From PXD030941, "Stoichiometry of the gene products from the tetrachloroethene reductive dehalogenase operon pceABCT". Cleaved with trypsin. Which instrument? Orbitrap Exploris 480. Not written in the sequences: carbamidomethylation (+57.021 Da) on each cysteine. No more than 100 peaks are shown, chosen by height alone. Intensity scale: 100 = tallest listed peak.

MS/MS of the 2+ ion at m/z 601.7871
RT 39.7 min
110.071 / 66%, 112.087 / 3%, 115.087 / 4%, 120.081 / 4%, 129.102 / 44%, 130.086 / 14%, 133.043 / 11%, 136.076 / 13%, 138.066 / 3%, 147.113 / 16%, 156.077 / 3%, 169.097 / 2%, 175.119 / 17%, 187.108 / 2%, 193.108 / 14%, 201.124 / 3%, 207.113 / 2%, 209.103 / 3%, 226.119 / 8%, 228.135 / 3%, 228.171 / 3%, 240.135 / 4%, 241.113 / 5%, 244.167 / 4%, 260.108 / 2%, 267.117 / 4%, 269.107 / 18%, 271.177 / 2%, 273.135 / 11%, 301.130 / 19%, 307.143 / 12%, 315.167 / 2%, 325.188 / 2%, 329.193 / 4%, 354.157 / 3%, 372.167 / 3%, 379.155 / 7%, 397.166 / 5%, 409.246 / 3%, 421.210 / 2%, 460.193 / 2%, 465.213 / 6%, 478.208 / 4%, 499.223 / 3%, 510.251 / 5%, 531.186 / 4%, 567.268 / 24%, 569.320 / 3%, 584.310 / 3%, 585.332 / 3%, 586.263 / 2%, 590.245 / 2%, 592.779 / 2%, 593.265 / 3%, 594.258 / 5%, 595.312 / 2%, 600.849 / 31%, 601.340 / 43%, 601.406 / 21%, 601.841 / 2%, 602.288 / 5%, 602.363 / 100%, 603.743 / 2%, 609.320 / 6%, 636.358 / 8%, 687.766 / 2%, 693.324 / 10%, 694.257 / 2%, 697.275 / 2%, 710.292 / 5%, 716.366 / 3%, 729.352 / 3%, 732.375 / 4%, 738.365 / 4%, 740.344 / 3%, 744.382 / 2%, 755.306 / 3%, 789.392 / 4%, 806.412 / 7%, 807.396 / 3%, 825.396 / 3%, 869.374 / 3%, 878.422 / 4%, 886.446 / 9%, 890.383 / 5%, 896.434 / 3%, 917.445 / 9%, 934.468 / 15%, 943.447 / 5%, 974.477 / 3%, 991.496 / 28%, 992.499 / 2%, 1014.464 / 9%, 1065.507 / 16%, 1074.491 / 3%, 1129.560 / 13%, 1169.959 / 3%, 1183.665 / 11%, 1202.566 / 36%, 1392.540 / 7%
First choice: HMQIVESACK
Est. probability: 0.99
Alternatives: none found
Modifications: only the fixed ones
Molecular formula: C49H83N15O16S2
Calculated mass: 1201.5584 Da
Precursor mass error: +1.1 ppm
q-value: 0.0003
Order not fixed by the main ion series: none
Interpreted peaks: 110.071: Imm-H | 129.102: y1-H2O | 130.086: y1-NH3 | 133.043: Imm-C(cam) | 147.113: y1 | 241.113: a2 | 269.107: b2 | 307.143: y2 | 379.155: b3-H2O | 397.166: b3 | 465.213: y4 | 510.251: b4 | 592.779: parent-H2O 2+ | 594.258: y5 | 609.320: b5 | 693.324: y6 | 738.365: b6 | 789.392: y7-NH3 | 806.412: y7 | 825.396: b7 | 878.422: b8-H2O | 896.434: b8 | 917.445: y8-NH3 | 934.468: y8 | 1065.507: y9 | 1202.566: parent